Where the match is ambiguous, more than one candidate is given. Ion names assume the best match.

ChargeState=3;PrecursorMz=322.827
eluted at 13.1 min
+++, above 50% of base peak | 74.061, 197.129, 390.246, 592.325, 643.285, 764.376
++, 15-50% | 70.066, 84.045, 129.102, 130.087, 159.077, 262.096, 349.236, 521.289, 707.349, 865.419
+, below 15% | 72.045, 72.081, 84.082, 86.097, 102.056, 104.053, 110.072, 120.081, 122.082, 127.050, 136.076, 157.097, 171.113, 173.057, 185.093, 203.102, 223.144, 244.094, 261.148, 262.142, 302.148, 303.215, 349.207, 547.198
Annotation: 303.215: y2 | 390.246: y3 | 521.289: y4 | 261.148: y4++ | 592.325: y5 | 707.349: y6 | 764.376: y7 | 865.419: y8 | 203.102: b2 | 185.093: b2-H2O | 74.061: a1 | 159.077: internal TG | 173.057: internal GD | 244.094: internal GDA | 84.082: imm(K-NH3) | 104.053: imm(M)
Top candidate: TTGDAMSKR, 99%
PTMs: none | Intensity explained: 53% | Protein: Coactosin-like protein (COTL1, Q14019) | Protein positions: 65-73 | Protein's organism: Homo sapiens

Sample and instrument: Taxonomy: Homo sapiens. Recorded for this sample: extract: MHC class I immunoprecipitated peptides. The peptides were measured without protease digestion. Data were collected on orbitrap.